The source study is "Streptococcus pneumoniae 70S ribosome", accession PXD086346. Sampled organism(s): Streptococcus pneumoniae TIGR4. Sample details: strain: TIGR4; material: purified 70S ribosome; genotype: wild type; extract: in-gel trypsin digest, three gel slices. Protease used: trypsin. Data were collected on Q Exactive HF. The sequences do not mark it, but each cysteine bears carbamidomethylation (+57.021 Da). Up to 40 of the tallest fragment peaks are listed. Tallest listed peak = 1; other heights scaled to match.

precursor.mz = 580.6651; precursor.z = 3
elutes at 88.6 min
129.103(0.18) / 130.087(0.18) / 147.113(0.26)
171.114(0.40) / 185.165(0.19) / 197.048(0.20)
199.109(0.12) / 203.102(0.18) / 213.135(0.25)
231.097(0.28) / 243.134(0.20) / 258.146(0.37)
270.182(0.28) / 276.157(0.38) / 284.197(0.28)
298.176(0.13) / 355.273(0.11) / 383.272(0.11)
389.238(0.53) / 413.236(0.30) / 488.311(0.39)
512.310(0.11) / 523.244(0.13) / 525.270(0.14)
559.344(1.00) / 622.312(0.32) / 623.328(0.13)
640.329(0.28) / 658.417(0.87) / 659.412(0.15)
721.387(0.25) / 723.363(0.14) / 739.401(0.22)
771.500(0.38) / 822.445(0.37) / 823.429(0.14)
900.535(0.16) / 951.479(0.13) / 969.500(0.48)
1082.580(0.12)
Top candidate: VPTPTGSVTELVAVLEK (98%)
PTMs: none; Molecular formula: C78H134N18O26; Mass error: +1.0 ppm; Bonds covered: 11 of 16; Precursor neutral mass: 1738.973 Da; Residues the ladder does not order: V1-T3, P4-S7
Marked peaks:
129.103(0.18) y1-H2O / 130.087(0.18) y1-NH3 / 147.113(0.26) y1
171.114(0.40) internal VA / 185.165(0.19) unknown / 197.048(0.20) unknown
199.109(0.12) internal PT / 203.102(0.18) internal TE-CO / 213.135(0.25) unknown
231.097(0.28) internal TE / 243.134(0.20) internal EL / 258.146(0.37) y2-H2O
270.182(0.28) a3 / 276.157(0.38) y2 / 284.197(0.28) internal LVA
298.176(0.13) b3 / 355.273(0.11) unknown / 383.272(0.11) unknown
389.238(0.53) y3 / 413.236(0.30) unknown / 488.311(0.39) y4
512.310(0.11) unknown / 523.244(0.13) unknown / 525.270(0.14) unknown
559.344(1.00) y5 / 622.312(0.32) b7-H2O / 623.328(0.13) unknown
640.329(0.28) b7 / 658.417(0.87) y6 / 659.412(0.15) unknown
721.387(0.25) b8-H2O / 723.363(0.14) unknown / 739.401(0.22) b8
771.500(0.38) y7 / 822.445(0.37) b9-H2O / 823.429(0.14) unknown
900.535(0.16) y8 / 951.479(0.13) b10-H2O / 969.500(0.48) b10
1082.580(0.12) b11